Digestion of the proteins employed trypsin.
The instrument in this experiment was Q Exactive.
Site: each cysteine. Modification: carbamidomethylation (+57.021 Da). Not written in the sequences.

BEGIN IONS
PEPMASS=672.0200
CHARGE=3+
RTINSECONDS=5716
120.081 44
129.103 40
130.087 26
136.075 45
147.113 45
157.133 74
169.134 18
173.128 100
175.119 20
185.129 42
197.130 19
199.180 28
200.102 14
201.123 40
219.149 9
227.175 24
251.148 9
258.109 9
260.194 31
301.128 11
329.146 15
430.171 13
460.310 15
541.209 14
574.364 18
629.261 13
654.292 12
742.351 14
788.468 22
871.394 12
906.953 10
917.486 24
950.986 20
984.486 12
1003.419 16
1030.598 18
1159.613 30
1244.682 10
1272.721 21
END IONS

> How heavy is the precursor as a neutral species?
2013.038 Da, the result of (m/z minus 1.00728) times 3.

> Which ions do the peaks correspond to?
147.11 [y1 +K], 260.19 [y2 +L], 460.31 [y4 +SL], 574.36 [y5 +N], 917.49 [y8 +EDV], 1030.60 [y9 +L], 1159.61 [y10 +E], 1272.72 [y11 +L], 950.99 [y16^2], 185.13 [b2 +IA], 742.35 [b6], 984.49 [b8 +LE], 129.10 [y1-18], 130.09 [y1-17], 906.95 [y15-17^2], 157.13 [a2], 173.13 [int SL-28], 199.18 [int LL-28], 200.10 [int AQ], 201.12 [int SL], 227.18 [int LL], 258.11 [int QE], 301.13 [int YH], 329.15 [int AQE], 430.17 [int EYH], 136.08 [imm(Y)]

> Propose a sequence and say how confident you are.
1. IAQEYHLELEDVNSLLK, probability 0.99

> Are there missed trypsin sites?
There are none.